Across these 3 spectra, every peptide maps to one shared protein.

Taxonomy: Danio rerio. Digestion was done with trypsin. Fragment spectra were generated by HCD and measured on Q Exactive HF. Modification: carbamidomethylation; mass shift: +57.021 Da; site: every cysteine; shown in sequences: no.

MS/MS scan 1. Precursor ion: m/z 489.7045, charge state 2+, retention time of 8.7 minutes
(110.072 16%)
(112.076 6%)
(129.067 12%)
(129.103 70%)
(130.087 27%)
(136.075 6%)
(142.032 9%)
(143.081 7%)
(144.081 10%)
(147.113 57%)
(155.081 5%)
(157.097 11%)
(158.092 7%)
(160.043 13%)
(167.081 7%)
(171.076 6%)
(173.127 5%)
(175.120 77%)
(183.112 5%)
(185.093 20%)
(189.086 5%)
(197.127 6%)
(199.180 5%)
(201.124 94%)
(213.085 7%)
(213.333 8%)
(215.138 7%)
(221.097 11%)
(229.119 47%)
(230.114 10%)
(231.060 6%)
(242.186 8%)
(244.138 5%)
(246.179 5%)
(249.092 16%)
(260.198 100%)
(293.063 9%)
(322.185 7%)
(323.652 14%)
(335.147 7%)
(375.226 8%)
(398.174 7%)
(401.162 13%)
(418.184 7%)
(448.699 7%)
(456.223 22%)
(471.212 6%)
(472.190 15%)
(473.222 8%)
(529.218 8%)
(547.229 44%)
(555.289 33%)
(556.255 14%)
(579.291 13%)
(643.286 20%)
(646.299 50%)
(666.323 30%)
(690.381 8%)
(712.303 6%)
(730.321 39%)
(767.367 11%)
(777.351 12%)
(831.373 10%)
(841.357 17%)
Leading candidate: M[Oxidation]TSSSM[Oxidation]FR (near certain)
Ions assigned: y1-NH3 = 158.09 | y1 = 175.12 | b2-CH4SO = 185.09 | a2 = 221.10 | b2 = 249.09 | y2 = 322.19 | y4 = 556.26 | y5-CH4SO = 579.29 | y5 = 643.29 | y6-CH4SO = 666.32 | y6-H2O = 712.30 | y6 = 730.32 | y7-CH4SO = 767.37 | y7 = 831.37

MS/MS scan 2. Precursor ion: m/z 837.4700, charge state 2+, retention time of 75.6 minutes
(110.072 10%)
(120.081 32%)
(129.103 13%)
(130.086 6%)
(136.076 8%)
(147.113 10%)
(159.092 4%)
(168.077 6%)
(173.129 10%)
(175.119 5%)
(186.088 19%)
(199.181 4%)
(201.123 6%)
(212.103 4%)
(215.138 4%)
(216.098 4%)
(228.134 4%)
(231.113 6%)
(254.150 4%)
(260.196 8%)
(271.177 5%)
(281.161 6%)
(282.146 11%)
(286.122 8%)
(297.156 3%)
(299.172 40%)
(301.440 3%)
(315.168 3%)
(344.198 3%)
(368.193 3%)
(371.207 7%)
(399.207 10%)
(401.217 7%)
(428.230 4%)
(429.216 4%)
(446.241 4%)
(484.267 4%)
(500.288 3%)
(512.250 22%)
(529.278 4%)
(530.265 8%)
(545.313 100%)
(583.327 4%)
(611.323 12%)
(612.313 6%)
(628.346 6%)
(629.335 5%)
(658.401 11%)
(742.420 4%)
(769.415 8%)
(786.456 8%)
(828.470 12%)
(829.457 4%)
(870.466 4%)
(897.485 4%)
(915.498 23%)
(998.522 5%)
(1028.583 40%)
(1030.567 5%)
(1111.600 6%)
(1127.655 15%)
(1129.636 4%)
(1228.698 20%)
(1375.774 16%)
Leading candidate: QGLFTVLEQIPGMIK (near certain)
Ions assigned: imm F = 120.08 | y1-H2O = 129.10 | y1-NH3 = 130.09 | y1 = 147.11 | b2-H2O = 168.08 | int. TV-CO = 173.13 | b2 = 186.09 | int. TV = 201.12 | y2 = 260.20 | a3 = 271.18 | b3-H2O = 281.16 | b3-NH3 = 282.15 | int. PGM = 286.12 | b3 = 299.17 | int. IPGM = 399.21 | b4-H2O = 428.23 | b4-NH3 = 429.22 | b4 = 446.24 | b5-H2O = 529.28 | b5-NH3 = 530.27 | y5 = 545.31 | b6-H2O = 628.35 | b6-NH3 = 629.34 | y6 = 658.40 | b7-NH3 = 742.42 | y7 = 786.46 | p-H2O^2 = 828.47 | b8-H2O = 870.47 | y8-H2O = 897.49 | y8 = 915.50 | y9 = 1028.58 | y10 = 1127.66 | b10 = 1129.64 | y11 = 1228.70 | y12 = 1375.77

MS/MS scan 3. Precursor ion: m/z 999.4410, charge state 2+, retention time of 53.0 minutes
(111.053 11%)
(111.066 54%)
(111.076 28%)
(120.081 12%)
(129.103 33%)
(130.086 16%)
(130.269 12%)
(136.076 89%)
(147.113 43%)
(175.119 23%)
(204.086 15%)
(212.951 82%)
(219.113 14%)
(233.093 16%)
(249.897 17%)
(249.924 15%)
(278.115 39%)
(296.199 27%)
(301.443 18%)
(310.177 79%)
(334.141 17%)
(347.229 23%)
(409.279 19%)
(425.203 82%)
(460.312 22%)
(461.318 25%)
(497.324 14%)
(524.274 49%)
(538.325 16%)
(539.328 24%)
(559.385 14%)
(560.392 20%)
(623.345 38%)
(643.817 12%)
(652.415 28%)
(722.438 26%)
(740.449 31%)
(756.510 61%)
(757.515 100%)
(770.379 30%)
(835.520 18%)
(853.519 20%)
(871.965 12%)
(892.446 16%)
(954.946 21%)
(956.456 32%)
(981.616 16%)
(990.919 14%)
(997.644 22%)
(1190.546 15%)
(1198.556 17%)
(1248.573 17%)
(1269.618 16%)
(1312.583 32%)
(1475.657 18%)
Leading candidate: YNSGTYNNQWM[Oxidation]VVDYK (near certain)
Ions assigned: y1-H2O = 129.10 | y1-NH3 = 130.09 | imm Y = 136.08 | y1 = 147.11 | b2 = 278.12 | y2 = 310.18 | y3 = 425.20 | y4 = 524.27 | y5 = 623.35 | y6 = 770.38 | y7 = 956.46 | p-NH3^2 = 990.92 | y9 = 1198.56 | y11 = 1475.66

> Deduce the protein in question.
Phospholipase B-like (plbd2, A2RV19).

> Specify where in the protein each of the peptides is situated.
YNSGTYNNQWMVVDYK (329-344), QGLFTVLEQIPGMIK (355-369), MTSSSMFR (495-502).

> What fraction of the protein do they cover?
39 of its 550 residues (7%).